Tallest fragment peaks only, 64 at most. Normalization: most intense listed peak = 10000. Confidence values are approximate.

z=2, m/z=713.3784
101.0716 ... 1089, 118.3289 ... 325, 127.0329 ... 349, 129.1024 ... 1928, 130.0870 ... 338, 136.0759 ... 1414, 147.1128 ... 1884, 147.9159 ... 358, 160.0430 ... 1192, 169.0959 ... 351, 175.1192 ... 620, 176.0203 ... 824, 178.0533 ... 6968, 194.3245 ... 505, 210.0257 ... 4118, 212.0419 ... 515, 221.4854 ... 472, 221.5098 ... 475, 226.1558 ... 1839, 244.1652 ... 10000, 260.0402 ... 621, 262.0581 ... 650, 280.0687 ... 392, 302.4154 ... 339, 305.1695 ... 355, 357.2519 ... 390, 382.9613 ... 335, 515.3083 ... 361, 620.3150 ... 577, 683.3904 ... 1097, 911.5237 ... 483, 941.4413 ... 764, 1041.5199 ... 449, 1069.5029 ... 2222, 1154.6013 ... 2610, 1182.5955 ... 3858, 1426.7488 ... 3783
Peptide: RATYQYGTQLPK (prob. 90%)
Modifications: none
Chemical formula: C64H100N18O19
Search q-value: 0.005
Measured neutral mass: 1424.742 Da
Order taken from the database: R1-Q5, Y6-T8
Peak labels: 101.0716 = immonium Q | 129.1024 = y1-H2O | 130.0870 = y1-NH3 | 136.0759 = immonium Y | 147.1128 = y1 | 226.1558 = y2-H2O | 244.1652 = y2 | 357.2519 = y3 | 620.3150 = b5 | 941.4413 = b8 | 1069.5029 = b9 | 1154.6013 = a10 | 1182.5955 = b10

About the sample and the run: The enzyme used for digestion was trypsin. Measurements were performed with Orbitrap Fusion as the instrument. Processing: isotope clusters collapsed and converted to charge 1; other peaks left as measured.